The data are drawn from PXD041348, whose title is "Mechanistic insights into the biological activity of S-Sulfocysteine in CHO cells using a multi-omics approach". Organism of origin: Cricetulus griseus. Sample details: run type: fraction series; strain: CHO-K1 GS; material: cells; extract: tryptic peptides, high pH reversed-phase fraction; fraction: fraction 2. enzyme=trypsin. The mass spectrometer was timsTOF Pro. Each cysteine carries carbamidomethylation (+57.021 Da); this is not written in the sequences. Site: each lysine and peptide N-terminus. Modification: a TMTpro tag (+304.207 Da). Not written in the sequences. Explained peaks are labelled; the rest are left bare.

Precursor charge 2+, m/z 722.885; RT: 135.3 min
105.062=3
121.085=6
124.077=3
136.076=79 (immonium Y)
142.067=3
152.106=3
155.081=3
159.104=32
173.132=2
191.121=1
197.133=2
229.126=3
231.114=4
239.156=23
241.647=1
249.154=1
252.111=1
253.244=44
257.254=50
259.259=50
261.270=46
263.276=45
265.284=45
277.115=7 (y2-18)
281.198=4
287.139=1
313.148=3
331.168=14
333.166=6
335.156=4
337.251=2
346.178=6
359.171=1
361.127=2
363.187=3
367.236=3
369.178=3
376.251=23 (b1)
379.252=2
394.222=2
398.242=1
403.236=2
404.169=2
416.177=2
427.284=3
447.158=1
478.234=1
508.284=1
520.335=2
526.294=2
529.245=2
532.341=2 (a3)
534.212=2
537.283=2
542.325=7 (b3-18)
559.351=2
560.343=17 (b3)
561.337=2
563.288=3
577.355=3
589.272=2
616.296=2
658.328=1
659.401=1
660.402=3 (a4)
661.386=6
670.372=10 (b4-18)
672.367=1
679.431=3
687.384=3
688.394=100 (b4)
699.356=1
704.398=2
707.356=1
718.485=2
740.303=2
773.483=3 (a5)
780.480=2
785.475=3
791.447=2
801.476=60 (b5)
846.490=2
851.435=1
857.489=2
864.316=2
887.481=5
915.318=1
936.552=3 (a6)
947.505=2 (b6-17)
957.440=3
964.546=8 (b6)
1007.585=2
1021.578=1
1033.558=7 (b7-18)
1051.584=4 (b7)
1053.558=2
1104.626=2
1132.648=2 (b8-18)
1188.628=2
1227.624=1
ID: APSQLYSVEF (high, 95%)
Molecular formula: C61[13C]7H102N12[15N]2O20 | Calculated mass: 1443.7570 Da | Intensity explained: 39% | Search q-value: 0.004